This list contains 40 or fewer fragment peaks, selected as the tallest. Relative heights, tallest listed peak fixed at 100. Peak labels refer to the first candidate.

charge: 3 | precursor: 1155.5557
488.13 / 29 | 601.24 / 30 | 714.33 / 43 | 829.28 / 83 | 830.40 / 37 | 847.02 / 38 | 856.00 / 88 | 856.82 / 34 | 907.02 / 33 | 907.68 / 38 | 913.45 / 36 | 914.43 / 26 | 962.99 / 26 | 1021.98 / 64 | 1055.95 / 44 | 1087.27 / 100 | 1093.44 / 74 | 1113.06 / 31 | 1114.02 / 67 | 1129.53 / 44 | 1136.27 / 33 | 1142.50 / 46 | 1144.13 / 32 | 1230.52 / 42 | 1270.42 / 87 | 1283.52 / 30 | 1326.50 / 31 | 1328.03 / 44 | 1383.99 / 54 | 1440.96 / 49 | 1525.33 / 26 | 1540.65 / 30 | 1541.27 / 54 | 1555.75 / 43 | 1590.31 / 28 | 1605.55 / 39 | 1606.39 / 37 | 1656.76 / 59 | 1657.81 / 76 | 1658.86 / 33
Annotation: 829.28 y7, 1555.75 y13, 714.33 b4, 913.45 b6, 1656.76 b13, 907.02 b14^2+, 1055.95 b17^2+, 1113.06 b18^2+, 856.00 y15-H3PO4^2+, 1540.65 b26-H3PO4^2+, 488.13 b2 or y4, 601.24 y5 or b3, 1142.50 y10-H3PO4 or y20-H3PO4^2+, 830.40 y7 isotope, 914.43 b6 isotope
Proposed sequence: (tmt)-EELIAQGLLESEDRPAEDS(ph)EDEVLAELR
Assignment confidence: very likely
Molecular formula: C140[13C]4H236N36[15N]O59P; Calculated mass: 3463.6446 Da; Cleavages seen: 8 of 27; Measured neutral mass: 3463.645 Da; Order taken from the database: E1-I4, A5-Q6, G7-D13, A16-E17, S19-D21, E22-R28

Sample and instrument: The biological source of the sample is Homo sapiens. Experimental condition: strain: HEK293T; material: cells; extract: phosphopeptide enrichment (Fe-NTA); fraction: 3. Digestion protease: trypsin. Precursors were fragmented using CID; instrument: Orbitrap Fusion Lumos. The fragment scans are low resolution (about ±0.5 m/z).